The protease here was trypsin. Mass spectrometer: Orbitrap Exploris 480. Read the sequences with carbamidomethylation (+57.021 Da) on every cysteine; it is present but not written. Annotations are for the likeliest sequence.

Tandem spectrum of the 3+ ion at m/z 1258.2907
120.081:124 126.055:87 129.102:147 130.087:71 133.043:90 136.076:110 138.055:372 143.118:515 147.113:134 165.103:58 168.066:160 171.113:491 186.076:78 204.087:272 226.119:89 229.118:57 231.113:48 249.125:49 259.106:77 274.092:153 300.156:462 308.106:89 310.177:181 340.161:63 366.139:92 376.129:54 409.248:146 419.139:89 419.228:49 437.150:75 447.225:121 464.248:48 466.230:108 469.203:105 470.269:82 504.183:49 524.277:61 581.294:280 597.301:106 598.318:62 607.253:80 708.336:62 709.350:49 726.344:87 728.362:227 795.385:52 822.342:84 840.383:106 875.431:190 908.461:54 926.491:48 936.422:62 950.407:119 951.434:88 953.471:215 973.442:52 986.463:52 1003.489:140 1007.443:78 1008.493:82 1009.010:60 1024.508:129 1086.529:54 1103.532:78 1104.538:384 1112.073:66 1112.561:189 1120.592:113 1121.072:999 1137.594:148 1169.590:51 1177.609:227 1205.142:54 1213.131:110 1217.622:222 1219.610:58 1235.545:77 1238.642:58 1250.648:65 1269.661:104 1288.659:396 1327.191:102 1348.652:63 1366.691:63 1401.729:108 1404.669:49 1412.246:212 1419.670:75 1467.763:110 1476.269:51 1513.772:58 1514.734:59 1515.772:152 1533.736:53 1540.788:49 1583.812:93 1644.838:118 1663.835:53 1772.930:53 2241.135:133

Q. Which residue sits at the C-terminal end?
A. K (lysine).

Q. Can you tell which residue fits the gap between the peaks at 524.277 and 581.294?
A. That is a gap of 57.017, so it matches glycine (G) (residue mass 57.021).

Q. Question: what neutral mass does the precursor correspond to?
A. Applying (m/z − 1.00728) × 3 yields 3771.850 Da.

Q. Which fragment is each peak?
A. 147.113 y1; 310.177 y2; 409.248 y3; 524.277 y4; 581.294 y5; 728.362 y6; 875.431 y7; 1003.489 y8; 1104.538 y9; 1217.622 y10; 1288.659 y11; 1401.729 y12; 1515.772 y13; 1644.838 y14; 1772.930 y15; 1008.493 y17++; 2241.135 y19; 1121.072 y19++; 1177.609 y20++; 1213.131 y21++; 1269.661 y22++; 1327.191 y23++; 1412.246 y25++; 1476.269 y26++; 1583.812 y28++; 1663.835 y29++; 171.113 b2; 300.156 b3; 447.225 b4; 607.253 b5; 822.342 b7; 950.407 b8; 1007.443 b9; 1235.545 b11; 1419.670 b13; 129.102 y1-H2O; 130.087 y1-NH3; 986.463 y8-NH3; 1086.529 y9-H2O; 1112.073 y19-H2O++; 1112.561 y19-NH3++; 1467.763 y26-NH3++; 1514.734 b14-H2O; 143.118 a2; 419.228 a4; 226.119 int(PQ); 229.118 int(VE); 308.106 int(FC); 340.161 int(PQN); 376.129 int(CSQ); 419.139 int(EFC-H2O); 437.150 int(EFC); 469.203 int(PQNE); 597.301 int(PQNEK); 726.344 int(PQNEKE); 120.081 imm F; 133.043 imm C(cam); 136.076 imm Y

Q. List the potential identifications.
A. AVEFCSQQGLDLALPQNEKENIALTQFFGDVYK
Chance of being right: 0.99

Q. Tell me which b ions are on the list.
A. b2, b3, b4, b5, b7, b8, b9, b11 and b13.

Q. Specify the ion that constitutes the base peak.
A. The peak at m/z 1121.072 is the ion y19++, which here means the last 19 residues (PQNEKENIALTQFFGDVYK), charge 2+.

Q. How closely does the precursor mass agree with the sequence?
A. Compared with the calculated m/z (1258.2891), the error amounts to +1.3 ppm.